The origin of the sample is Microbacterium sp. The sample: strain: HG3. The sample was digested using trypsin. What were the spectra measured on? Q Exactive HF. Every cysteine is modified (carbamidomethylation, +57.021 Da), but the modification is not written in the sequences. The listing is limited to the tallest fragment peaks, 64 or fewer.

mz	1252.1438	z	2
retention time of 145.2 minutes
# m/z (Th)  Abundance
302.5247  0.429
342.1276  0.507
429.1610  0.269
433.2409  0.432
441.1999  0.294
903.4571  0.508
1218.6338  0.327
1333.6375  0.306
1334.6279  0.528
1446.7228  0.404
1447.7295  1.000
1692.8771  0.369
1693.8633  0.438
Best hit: AVSPDEVLFVIDAMIGQDAVNTAK
Probability correct: 0.90
Formula: C110H179N27O37S
Calculated monoisotopic mass: 2502.2676 Da
Mass error: +2.2 ppm
Bonds covered: 6 of 23
Observed mass: 2502.273 Da
Order not fixed by the main ion series: A1-L8, F9-V10, A13-I15, G16-V20, N21-K24
Assignments: int(PDE) (342.1276) | int(SPDE) (429.1610) | y4 (433.2409) | int(PDEV) (441.1999) | y9 (903.4571) | y12 (1218.6338) | y13 (1333.6375) | y14 (1446.7228) | y16 (1692.8771)